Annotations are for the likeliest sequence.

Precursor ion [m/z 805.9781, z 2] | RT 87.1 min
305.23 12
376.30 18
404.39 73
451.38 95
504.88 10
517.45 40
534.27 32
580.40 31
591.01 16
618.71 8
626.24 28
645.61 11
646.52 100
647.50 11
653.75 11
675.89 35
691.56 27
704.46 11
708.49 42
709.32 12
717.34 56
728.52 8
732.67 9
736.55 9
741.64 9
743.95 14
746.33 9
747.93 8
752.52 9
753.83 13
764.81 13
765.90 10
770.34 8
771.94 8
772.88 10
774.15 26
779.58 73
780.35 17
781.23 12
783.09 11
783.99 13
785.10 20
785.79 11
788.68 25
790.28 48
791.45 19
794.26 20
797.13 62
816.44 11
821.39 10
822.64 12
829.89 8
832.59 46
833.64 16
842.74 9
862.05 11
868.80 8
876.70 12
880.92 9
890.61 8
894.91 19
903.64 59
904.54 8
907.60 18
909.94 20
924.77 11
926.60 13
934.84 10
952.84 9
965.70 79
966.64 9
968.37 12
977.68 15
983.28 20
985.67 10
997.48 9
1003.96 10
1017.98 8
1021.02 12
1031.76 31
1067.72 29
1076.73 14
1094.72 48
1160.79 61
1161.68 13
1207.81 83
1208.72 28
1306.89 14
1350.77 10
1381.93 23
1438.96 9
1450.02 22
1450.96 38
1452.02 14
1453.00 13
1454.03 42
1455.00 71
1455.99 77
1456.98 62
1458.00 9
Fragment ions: 376.30: a1, 404.39: b1, 451.38: y1, 517.45: b2, 580.40: y2, 646.52: b3, 647.50: b3+i, 708.49: y3, 709.32: y3+i, 779.58: y4, 797.13: parent-H2O^2, 832.59: b4, 833.64: b4+i, 903.64: b5, 904.54: b5+i, 965.70: y5, 966.64: y5+i, 1031.76: b6, 1094.72: y6, 1160.79: b7, 1161.68: b7+i, 1207.81: y7, 1208.72: y7+i
ID: [+304.2071]-VLEWAQEK[+304.2071] (0.99)
Formula: C62[13C]14H121N13[15N]4O20
Backbone bonds with an ion: 7 of 7
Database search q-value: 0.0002
Taxon: Homo sapiens
Observed mass: 1609.942 Da
Order not shown by the fragments: none

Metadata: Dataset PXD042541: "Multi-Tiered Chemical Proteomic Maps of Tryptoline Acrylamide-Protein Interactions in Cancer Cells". Sample species: Homo sapiens. Sample details: strain: Ramos; material: cells. Enzyme used for proteolysis: trypsin. Fragmentation: CID. Fragments were measured at unit resolution, so match them within 0.5 m/z.